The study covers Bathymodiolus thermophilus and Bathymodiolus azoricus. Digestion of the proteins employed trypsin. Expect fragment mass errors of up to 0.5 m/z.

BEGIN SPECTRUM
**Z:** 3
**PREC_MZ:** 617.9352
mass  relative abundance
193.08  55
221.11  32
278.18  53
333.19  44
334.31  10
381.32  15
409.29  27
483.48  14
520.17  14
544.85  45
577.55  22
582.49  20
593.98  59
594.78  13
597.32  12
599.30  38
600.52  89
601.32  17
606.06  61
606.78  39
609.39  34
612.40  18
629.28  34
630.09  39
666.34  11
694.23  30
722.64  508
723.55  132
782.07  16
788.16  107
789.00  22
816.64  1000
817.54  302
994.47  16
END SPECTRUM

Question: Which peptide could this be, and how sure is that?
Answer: GYGMGEAGEGQNTTHSQK 99%

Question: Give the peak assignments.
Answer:
816.64  y16²⁺
722.64  y14²⁺
788.16  y15²⁺
600.52  y5
593.98  y11²⁺
193.08  a2
278.18  b3
544.85  y16³⁺
599.30  y17³⁺
629.28  y12²⁺
221.11  b2
694.23  y13²⁺
409.29  b4

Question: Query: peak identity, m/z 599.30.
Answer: The peak at m/z 599.30 comes from y17³⁺, that is, the last 17 residues (YGMGEAGEGQNTTHSQK), charge 3+.

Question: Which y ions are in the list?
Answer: y5, y11, y12, y13, y14, y15, y16 and y17.

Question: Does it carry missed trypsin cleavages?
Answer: Missed sites: 0.